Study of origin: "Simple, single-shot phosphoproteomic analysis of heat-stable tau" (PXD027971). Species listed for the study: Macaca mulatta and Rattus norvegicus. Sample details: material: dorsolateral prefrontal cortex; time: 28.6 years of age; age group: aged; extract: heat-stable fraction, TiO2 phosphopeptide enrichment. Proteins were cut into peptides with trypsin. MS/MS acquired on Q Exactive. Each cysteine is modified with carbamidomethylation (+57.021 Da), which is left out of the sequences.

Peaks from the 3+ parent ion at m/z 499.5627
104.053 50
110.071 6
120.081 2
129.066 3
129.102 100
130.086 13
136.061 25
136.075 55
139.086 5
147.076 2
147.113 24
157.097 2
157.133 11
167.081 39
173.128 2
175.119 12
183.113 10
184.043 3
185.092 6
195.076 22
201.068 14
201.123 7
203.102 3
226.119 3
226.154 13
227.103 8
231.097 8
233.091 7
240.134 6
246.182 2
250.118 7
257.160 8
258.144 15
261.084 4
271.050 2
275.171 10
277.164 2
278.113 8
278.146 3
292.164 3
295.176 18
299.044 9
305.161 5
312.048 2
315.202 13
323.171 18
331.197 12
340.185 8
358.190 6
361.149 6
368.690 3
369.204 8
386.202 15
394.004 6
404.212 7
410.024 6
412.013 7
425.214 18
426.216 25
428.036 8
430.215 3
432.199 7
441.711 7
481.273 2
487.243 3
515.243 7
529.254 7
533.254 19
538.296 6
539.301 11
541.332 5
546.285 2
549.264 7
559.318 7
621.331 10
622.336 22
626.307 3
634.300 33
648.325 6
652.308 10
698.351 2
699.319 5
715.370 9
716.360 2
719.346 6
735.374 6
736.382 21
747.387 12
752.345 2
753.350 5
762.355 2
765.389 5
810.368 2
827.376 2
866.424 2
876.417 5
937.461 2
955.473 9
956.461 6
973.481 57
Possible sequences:
1) MS(+79.97)PKPELTEEQK (confidence 0.99)
Calculated mass: 1495.6630 Da
Precursor error: +2.2 ppm
Intensity explained: 44%
Bonds covered: 9 of 11
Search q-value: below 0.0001
Fragment assignments:
M immonium 104.053
y1-H2O 129.102
y1-NH3 130.086
y1 147.113
b2-H3PO4 201.068
y2-H2O 257.160
y2-NH3 258.144
a2 271.050
y2 275.171
b2 299.044
int(PEL) 340.185
y3-H2O 386.202
y3 404.212
b4-H3PO4 426.216
y8++ 487.243
y4-H2O 515.243
y4 533.254
y5 634.300
b6-H3PO4 652.308
int(PELTEE) 699.319
y6 747.387
b7-H3PO4 765.389
y7 876.417
y8-H2O 955.473
y8-NH3 956.461
y8 973.481